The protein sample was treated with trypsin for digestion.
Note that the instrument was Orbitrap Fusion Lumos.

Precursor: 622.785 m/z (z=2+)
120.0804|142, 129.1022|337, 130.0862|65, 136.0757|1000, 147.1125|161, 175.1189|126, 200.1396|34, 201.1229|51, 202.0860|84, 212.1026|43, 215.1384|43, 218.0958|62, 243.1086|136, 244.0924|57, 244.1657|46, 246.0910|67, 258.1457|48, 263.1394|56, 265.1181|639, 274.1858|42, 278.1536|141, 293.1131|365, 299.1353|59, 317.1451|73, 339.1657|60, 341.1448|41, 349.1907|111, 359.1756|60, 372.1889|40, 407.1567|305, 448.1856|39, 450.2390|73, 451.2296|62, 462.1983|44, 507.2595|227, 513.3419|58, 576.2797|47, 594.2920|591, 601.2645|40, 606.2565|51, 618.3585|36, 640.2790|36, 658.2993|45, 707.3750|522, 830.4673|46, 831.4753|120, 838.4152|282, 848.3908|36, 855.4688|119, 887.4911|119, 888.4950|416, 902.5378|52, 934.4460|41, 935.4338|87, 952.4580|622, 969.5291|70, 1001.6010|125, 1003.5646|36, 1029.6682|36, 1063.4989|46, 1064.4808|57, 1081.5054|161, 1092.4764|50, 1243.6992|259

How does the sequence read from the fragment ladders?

Precursor neutral mass is 1243.555 Da (m/z 622.785, charge state 2+).

From a start of water plus a proton (19.018), the y ions read from the C-terminal end:
y1 147.1125: +128.0947 = K
y2 278.1536: +131.0411 = M
y3 349.1907: +71.0371 = A
y4 450.2390: +101.0483 = T
y5 507.2595: +57.0205 = G
y6 594.2920: +87.0325 = S
y7 707.3750: +113.0830 = L/I
y8 838.4152: +131.0402 = M
y9 952.4580: +114.0428 = N
y10 1081.5054: +129.0474 = E
Subtracting the last y ion from MH+: 163.06 = Y

b ladder as read from the N-terminus, with a proton (1.007) as the base:
b2 293.1131: +292.1058 = possibly E + Y (order not shown)
b3 407.1567: +114.0436 = N

The peptide matched here is YENMLSGTAMK; its mass is calculated as 1243.558 Da. The steps do not tell L from I, so the letters chosen there are not shown by the ladders.

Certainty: 0.99
Peaks accounted for:
imm(Y)	136.0757
a(2)	265.1181
y(9)	952.4580
y(6)	594.2920
y(7)	707.3750
b(2)	293.1131
y(1)-H2O	129.1022
b(3)	407.1567
y(8)	838.4152
y(5)	507.2595
y(10)	1081.5054
y(1)	147.1125
y(2)	278.1536
y(3)	349.1907
y(9)-NH3	935.4338
y(4)	450.2390
int. SGTA	317.1451
int. NM	246.0910
y(1)-NH3	130.0862
int. NM-CO	218.0958
int. NML	359.1756
int. EN	244.0924
y(10)-NH3	1064.4808
int. LS	201.1229
int. LSG	258.1457
y(6)-H2O	576.2797
y(10)-H2O	1063.4989
y(9)-H2O	934.4460